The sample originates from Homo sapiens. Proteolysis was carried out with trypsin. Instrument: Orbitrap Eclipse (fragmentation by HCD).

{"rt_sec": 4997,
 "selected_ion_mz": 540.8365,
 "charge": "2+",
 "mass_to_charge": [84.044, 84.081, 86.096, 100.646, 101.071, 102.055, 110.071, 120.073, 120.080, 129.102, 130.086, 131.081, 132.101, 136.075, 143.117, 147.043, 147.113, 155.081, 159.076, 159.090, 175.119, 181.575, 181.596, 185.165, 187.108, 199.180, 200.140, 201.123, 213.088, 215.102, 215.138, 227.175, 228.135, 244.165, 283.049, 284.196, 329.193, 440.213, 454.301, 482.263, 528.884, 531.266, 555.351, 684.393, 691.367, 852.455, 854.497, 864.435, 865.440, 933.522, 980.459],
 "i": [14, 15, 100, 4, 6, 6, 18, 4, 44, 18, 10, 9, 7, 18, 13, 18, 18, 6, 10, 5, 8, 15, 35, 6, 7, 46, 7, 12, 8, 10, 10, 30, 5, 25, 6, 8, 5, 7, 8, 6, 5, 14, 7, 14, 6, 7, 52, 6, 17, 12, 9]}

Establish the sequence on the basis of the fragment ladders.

Precursor neutral mass is 1079.658 Da (m/z 540.8365, charge state 2+).

y ladder (C-terminus first), start = water + proton (19.018):
y1 147.113: +128.095 = K
y2 244.165: +97.052 = P
y4 454.301: +210.136 = a gap that fits L/I + P (order open)
y5 555.351: +101.050 = T
y6 684.393: +129.042 = E
y8 854.497: +170.104 = a gap that fits A + V, or G + L/I (order open)
From: last y ion; to: whole peptide (MH+); difference: 226.17 = a gap consistent with L/I + L/I

The b-ion series, read from the N-terminus, with a start of 1.007 (one proton):
b2 227.175: +226.168 = a gap consistent with L/I + L/I
b3 284.196: +57.021 = G

Given the precursor mass, the b ion at 284.196 and the y ion at 684.393 break bonds that are 113.08 apart: L/I

Together the steps give {226.168}GLET{210.136}PK, with each open stretch written as its mass. Leu and Ile weigh the same, so both are written L.

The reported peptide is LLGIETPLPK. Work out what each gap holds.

LL weighs 226.168, for the gap of 226.168.
PL weighs 210.137, for the gap of 210.136.
The whole peptide comes to 1079.659 Da, against 1079.658 measured.

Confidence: secure, 99%
What each peak is: 86.096 (imm L/I); 854.497 (y8); 199.180 (a2); 227.175 (b2); 244.165 (y2); 147.113 (y1); 129.102 (y1-18); 84.081 (imm K-17); 84.044 (imm E-18); 684.393 (y6); 130.086 (y1-17); 454.301 (y4); 284.196 (b3); 555.351 (y5); 102.055 (imm E)